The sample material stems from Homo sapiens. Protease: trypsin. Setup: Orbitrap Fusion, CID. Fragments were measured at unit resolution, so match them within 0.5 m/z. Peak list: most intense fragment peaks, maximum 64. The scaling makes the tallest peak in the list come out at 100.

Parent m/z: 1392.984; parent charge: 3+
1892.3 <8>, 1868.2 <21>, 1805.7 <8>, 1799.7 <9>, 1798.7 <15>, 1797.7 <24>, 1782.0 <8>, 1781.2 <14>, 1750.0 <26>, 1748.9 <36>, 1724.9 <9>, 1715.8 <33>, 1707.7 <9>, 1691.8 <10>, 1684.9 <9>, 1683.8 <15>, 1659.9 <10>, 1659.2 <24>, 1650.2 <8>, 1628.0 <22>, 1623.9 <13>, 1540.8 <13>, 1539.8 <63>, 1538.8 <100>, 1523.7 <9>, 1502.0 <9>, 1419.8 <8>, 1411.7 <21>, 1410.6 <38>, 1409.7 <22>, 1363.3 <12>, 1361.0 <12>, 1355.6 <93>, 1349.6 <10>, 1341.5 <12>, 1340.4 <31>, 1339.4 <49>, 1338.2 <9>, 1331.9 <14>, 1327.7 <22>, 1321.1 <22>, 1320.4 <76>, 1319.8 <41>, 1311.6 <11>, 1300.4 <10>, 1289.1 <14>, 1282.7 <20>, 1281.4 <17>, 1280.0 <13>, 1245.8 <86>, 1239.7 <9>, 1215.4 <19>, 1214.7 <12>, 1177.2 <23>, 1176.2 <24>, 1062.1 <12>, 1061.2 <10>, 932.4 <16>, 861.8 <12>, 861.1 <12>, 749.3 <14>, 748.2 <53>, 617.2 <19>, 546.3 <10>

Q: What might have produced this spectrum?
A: (ac)-AAEEPQQQK(tmt)QEPLGSDSEGVNC(cam)LAYDEAIMAQQDR
Certainty: near certain

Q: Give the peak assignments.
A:
546.3: y4
617.2: y5
748.2: y6
932.4: y8
1339.4: y11
1410.6: y12
1523.7: y13
1797.7: y15
1215.4: y22^2
1320.4: y24^2
1691.8: y28^2
1868.2: y31^2
1245.8: y31^3
1355.6: y34^3
1409.7: b10
1538.8: b11
1748.9: b13
1327.7: b22^2
1419.8: b24^2
1659.2: b28^2
1715.8: b29^2
1781.2: b30^2
1650.2: b28-NH3^2 or b28-H2O^2
749.3: y6+i
1340.4: y11+i
1411.7: y12+i
1539.8: b11+i
1750.0: b13+i
1798.7: y15+i

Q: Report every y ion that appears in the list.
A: y4, y5, y6, y8, y11, y12, y13, y15, y22, y24, y28, y31 and y34.